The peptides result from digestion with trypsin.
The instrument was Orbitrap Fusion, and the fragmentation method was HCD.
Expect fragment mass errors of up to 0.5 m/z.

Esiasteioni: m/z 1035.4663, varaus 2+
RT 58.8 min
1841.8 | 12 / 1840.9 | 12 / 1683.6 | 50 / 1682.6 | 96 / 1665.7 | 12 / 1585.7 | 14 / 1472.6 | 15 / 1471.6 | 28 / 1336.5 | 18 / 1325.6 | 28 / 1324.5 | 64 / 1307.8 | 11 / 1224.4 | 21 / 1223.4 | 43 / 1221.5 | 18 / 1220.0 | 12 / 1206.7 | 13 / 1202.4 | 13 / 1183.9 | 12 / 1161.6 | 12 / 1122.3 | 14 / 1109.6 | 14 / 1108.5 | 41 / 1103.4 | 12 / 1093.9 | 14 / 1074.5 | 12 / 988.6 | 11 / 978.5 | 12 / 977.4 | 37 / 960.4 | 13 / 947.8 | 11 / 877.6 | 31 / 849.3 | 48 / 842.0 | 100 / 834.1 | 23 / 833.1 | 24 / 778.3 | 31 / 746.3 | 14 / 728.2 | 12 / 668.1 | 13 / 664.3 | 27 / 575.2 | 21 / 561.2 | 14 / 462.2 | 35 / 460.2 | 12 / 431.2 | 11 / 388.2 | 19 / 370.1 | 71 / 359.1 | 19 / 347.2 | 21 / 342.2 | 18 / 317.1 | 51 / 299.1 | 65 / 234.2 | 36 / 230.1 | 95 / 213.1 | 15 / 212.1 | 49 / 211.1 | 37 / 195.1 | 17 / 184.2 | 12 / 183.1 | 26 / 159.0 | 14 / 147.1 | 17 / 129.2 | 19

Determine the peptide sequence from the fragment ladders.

In neutral form, the 2+ precursor at m/z 1035.4663 has a mass of 2068.918 Da.

Beginning at water plus a proton (19.018), read the y ions from the C-terminus:
y1 147.1: +128.1 = K/Q
y2 234.2: +87.1 = S
y3 347.2: +113.0 = L/I
y4 462.2: +115.0 = D
y5 561.2: +99.0 = V
y6 664.3: +103.1 = C
y7 778.3: +114.0 = N
y8 849.3: +71.0 = A
y9 977.4: +128.1 = K/Q
y10 1108.5: +131.1 = M
y11 1223.4: +114.9 = D
y12 1324.5: +101.1 = T
y13 1471.6: +147.1 = F
y14 1585.7: +114.1 = N
y15 1682.6: +96.9 = P
y17 1840.9: +158.3 = a mass that would fit A + S, or G + T
MH+ minus the last y ion: 229.0 = a mass that would fit D + N, or K/Q + T

Here is the b series, read from the N-terminus and starting from a proton (1.007):
b2 230.1: +229.1 = a mass that would fit D + N, or K/Q + T
b3 317.1: +87.0 = S
b4 388.2: +71.1 = A
b(n) 746.3: +358.1 = an unresolved gap
b(n) 1221.5: +475.2 = an unresolved gap

Reading, N- to C-terminus: <229.1>SAPNFTDM(K/Q)ANCVDLS(K/Q) (unresolved stretches are given as masses). Each L may be isoleucine.

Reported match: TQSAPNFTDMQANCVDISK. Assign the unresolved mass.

229.1: TQ, 229.106 by calculation
Its calculated mass is 2068.919 Da, and the precursor gives 2068.918.

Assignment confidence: very high
Peak labels: y1 = 147.1, b2-H2O = 212.1, b2 = 230.1, y2 = 234.2, b3-H2O = 299.1, b3 = 317.1, y3 = 347.2, b4-H2O = 370.1, b4 = 388.2, y4 = 462.2, y5 = 561.2, y6 = 664.3, b7-H2O = 728.2, b7 = 746.3, y7 = 778.3, y15^2 = 842.0, y8 = 849.3, y16^2 = 877.6, y9-NH3 = 960.4, y9 = 977.4, y9 M+1 = 978.5, y10 = 1108.5, y10 M+1 = 1109.6, b11 = 1221.5, y11 = 1223.4, y11 M+1 = 1224.4, y12 = 1324.5, y12 M+1 = 1325.6, y13 = 1471.6, y13 M+1 = 1472.6, y14 = 1585.7, y15-NH3 = 1665.7, y15 = 1682.6, y15 M+1 = 1683.6, y17 = 1840.9, y17 M+1 = 1841.8